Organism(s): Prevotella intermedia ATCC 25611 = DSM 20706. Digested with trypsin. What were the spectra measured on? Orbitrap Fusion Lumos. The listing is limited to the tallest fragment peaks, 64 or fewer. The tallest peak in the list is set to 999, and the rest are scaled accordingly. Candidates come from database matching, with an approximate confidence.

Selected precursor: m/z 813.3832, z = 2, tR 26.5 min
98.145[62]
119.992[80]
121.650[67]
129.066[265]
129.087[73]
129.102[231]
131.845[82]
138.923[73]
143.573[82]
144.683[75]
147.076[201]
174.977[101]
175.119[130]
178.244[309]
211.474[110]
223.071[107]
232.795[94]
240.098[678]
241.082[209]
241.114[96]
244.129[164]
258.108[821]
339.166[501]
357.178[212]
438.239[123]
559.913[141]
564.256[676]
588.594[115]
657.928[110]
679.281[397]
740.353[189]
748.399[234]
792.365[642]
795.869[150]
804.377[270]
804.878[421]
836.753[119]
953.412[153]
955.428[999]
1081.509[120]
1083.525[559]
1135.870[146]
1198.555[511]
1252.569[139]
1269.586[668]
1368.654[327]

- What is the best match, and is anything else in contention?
  EQVADKYLDC[Carbamidomethyl]TQR
Assignment confidence: very strong
Next best: none

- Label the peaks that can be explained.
  y1 175.119 | b2-H2O 240.098 | b2-NH3 241.082 | internal DK 244.129 | b2 258.108 | b3-H2O 339.166 | b3 357.178 | y4 564.256 | y5 679.281 | y12-NH3++ 740.353 | y6 792.365 | prec-H2O++ 804.377 | prec-H2O++ iso1 804.878 | y7 955.428 | y8 1083.525 | y9 1198.555 | y10-NH3 1252.569 | y10 1269.586 | y11 1368.654

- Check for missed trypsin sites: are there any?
  Count: 1. Location: after K6.

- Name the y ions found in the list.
  y1, y4, y5, y6, y7, y8, y9, y10 and y11.

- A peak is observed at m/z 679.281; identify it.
  m/z 679.281, ion y5, the last 5 residues (DCTQR), charge 1+.

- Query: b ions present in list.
  b2 and b3.